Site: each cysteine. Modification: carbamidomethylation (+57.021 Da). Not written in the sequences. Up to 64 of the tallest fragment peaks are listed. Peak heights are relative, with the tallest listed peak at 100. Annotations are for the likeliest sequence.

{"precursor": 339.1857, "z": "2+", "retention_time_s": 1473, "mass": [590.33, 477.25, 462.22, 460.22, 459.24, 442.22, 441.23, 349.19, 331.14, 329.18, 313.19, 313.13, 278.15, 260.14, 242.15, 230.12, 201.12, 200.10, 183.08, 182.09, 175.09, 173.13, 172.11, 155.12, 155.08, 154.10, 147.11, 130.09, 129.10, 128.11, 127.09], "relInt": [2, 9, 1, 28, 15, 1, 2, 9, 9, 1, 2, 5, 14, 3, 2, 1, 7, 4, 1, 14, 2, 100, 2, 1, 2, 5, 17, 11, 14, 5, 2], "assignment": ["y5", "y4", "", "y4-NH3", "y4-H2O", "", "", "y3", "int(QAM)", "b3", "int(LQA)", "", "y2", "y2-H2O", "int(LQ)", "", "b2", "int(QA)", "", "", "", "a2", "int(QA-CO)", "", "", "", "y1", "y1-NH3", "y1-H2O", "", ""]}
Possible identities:
- SLQAMK (0.98)
Precursor mass error: -1.4 ppm
Share of listed intensity explained: 86%
Order not fixed by the main ion series: none

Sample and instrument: The origin of the sample is Homo sapiens. Peptide fragmentation: HCD.